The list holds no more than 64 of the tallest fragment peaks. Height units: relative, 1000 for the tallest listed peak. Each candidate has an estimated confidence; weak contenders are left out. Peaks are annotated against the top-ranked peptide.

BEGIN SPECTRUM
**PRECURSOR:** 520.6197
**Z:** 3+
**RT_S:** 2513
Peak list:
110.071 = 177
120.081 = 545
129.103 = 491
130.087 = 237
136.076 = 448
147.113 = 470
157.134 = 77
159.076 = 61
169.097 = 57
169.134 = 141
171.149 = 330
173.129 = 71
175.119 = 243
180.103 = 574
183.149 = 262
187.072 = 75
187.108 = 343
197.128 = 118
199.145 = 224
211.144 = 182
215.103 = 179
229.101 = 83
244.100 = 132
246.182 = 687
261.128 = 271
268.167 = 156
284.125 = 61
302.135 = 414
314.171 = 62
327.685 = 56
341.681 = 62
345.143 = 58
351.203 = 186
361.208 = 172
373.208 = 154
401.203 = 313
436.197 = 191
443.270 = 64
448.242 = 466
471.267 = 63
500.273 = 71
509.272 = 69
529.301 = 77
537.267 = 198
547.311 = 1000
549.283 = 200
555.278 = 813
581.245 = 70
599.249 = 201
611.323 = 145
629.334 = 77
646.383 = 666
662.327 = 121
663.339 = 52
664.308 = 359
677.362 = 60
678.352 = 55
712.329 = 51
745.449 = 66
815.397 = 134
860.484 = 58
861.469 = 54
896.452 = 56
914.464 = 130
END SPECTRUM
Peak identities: 147.11 = y1 +K, 246.18 = y2 +V, 361.21 = y3 +D, 448.24 = y4 +S, 547.31 = y5 +V, 646.38 = y6 +V, 745.45 = y7 +V, 860.48 = y8 +D, 261.13 = b2 +LM(+15.99), 471.27 = b4 +PL, 629.33 = b6 +GT, 815.40 = b8 +AD, 914.46 = b9 +V, 129.10 = y1-H2O, 130.09 = y1-NH3, 529.30 = y5-H2O, 197.13 = b2-CH4SO, 611.32 = b6-H2O, 896.45 = b9-H2O, 443.27 = a4, 268.17 = internal-PLG, 284.13 = internal-VSD-H2O, 302.14 = internal-VSD, 314.17 = internal-DVV, 345.14 = internal-GTAD, 401.20 = internal-VVSD, 555.28 = internal-PLGTAD
Ranking: {"LM(+15.99)PLGTADVVVSDVK": "very high"}
Formula: C68H118N16O23S | Monoisotopic mass: 1558.8276 Da | Precursor error: +6.2 ppm | Backbone bonds with an ion: 11 of 14 | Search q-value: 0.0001 | From protein: Multivesicular body subunit 12A (Mvb12a, Q78HU3)

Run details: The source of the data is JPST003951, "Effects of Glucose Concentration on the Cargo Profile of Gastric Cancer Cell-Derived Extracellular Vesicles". Source species: Mus musculus. Recorded for this sample: strain: GAN-KP gastric cancer cells; material: extracellular vesicles from conditioned medium. The proteins were cleaved with trypsin. Instrument = Q Exactive.